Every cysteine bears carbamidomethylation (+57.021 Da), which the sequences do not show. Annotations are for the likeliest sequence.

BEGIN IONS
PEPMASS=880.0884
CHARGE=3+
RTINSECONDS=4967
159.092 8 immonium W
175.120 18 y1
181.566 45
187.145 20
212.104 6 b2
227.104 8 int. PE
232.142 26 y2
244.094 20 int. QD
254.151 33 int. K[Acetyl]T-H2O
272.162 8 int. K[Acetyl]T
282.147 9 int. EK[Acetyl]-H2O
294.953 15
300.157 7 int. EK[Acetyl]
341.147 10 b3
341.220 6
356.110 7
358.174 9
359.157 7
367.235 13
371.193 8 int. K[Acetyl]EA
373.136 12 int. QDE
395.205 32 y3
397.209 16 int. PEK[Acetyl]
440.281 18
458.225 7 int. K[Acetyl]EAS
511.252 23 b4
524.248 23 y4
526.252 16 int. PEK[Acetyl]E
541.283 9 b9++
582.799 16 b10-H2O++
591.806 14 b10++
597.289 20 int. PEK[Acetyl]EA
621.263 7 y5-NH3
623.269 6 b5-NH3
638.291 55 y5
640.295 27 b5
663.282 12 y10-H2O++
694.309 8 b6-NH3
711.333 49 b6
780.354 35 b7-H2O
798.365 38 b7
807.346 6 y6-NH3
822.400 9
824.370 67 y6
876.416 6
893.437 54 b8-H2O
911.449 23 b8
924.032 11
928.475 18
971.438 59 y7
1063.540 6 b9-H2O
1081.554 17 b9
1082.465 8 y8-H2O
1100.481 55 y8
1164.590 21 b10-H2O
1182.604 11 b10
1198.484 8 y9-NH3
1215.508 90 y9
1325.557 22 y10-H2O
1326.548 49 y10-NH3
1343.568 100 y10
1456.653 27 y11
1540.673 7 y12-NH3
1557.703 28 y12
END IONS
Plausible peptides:
  NPEK[Acetyl]EASIK[Acetyl]TIQDEFWNEYGR (very likely)
Modified residues: acetylation on K4 and acetylation on K9 | Elemental formula: C117H172N30O40 | Calculated monoisotopic mass: 2637.2347 Da | Intensity explained: 87% | Taxon: Saccharomyces cerevisiae | Precursor neutral mass: 2637.243 Da | Order not shown by the fragments: N1-P2

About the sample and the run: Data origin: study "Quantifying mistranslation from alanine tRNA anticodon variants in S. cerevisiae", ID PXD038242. The specimen is from Saccharomyces cerevisiae. Enzyme used for proteolysis: trypsin. Instrument: Orbitrap Eclipse; fragmentation: HCD.